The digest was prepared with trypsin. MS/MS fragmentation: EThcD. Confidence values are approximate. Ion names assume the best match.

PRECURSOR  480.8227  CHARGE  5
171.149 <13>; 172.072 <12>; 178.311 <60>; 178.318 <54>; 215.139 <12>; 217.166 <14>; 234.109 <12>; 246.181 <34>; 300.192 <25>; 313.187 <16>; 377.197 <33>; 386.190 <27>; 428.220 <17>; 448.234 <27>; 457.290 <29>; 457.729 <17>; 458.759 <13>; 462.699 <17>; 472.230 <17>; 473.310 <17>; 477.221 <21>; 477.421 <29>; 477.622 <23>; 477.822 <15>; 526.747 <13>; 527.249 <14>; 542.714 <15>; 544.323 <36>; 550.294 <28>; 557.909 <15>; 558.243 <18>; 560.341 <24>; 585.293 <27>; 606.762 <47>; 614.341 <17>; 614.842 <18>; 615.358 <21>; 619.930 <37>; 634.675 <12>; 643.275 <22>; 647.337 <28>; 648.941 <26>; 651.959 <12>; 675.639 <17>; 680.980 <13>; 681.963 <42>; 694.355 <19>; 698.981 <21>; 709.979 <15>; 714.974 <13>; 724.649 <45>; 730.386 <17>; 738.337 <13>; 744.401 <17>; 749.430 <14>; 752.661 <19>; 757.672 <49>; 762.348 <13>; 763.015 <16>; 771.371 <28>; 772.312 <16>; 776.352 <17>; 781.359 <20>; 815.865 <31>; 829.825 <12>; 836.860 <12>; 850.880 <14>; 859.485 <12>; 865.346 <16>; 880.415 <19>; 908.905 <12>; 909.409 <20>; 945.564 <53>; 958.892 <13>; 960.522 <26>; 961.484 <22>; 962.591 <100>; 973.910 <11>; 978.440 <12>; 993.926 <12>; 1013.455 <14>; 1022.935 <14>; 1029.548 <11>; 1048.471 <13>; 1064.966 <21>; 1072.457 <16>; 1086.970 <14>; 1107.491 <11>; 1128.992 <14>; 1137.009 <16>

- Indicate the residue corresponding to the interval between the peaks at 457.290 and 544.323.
  The gap amounts to 87.033; the matching residue is serine (S) at residue mass 87.032.

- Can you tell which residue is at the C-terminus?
  Lysine (K)

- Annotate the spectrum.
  {"c2": 217.166, "y2": 246.181, "c3": 377.197, "c6++": 386.190, "c4": 448.234, "z4": 457.290, "y4": 473.310, "precursor-H2O^5": 477.221, "precursor-NH3^5": 477.421, "precursor-NH3^5 iso1": 477.622, "precursor-NH3^5 iso2": 477.822, "c9++": 526.747, "c9++ iso1": 527.249, "z5": 544.323, "c13+++": 557.909, "c13+++ iso1": 558.243, "y5": 560.341, "c5": 585.293, "c10++": 606.762, "z6": 615.358, "c15+++": 619.930, "c16+++": 648.941, "z16+++": 651.959, "z17+++": 675.639, "y17+++": 680.980, "c17+++": 681.963, "c18+++": 724.649, "z7": 730.386, "z19+++": 752.661, "c19+++": 757.672, "c6": 771.371, "z14++": 815.865, "z15++": 908.905, "z15++ iso1": 909.409, "z9": 1029.548}

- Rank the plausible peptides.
  #1 KAC(cam)AHWSGHC(cam)C(cam)LWDASVQVK: firm